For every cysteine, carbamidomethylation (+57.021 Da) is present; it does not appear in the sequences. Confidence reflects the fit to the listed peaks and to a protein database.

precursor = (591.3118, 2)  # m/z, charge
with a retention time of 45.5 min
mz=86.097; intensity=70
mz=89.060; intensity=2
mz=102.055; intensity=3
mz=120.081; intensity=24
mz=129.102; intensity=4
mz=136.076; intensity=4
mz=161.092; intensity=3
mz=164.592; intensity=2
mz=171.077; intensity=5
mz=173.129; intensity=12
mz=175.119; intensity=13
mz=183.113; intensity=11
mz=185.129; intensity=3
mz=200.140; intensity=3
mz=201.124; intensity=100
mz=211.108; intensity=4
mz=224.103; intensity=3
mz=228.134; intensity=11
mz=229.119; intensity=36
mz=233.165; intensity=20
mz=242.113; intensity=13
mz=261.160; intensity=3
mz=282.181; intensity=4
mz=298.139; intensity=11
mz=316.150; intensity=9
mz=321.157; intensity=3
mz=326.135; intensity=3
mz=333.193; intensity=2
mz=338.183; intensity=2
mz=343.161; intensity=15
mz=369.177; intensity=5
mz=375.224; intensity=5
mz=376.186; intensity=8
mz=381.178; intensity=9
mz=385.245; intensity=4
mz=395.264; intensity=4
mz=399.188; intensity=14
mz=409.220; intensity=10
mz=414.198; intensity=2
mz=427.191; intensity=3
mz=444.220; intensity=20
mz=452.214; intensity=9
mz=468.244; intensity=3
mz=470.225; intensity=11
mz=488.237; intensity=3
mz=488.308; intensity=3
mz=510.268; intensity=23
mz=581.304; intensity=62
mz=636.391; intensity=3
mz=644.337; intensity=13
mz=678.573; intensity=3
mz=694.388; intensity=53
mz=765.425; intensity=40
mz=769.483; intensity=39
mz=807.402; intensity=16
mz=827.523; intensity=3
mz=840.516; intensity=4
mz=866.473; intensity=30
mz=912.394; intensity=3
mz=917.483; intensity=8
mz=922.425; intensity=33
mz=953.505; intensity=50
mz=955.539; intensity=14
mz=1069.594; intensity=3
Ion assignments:
175.12	y1
338.18	y2
409.22	y3
510.27	y4
581.30	y5
694.39	y6
765.43	y7
866.47	y8
953.51	y9
229.12	b2
316.15	b3
488.24	b5
321.16	y2-NH3
211.11	b2-H2O
298.14	b3-H2O
399.19	b4-H2O
470.23	b5-H2O
201.12	a2
185.13	AI internal
86.10	immonium L/I
136.08	immonium Y
Proposed sequence: DLSTAIATAYR, probability 99%
PTMs: none | Monoisotopic mass: 1180.6088 Da | Mass error: +0.2 ppm | Share of listed intensity explained: 61% | Protein match: Phosphoribosylamine--glycine ligase (purD, P74232)

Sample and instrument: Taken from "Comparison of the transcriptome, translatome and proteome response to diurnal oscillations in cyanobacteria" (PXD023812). Taxonomy: Synechocystis sp. PCC 6803 substr. GT-I. Conditions of this sample: strain: PCC 6803 substrain GT-I; material: cells; medium: BG-11; setting: turbidostat photobioreactor, artificial day-night light regime, 7% CO2. Proteins were subjected to digestion with trypsin. The instrument was Q Exactive HF, and the fragmentation method was HCD.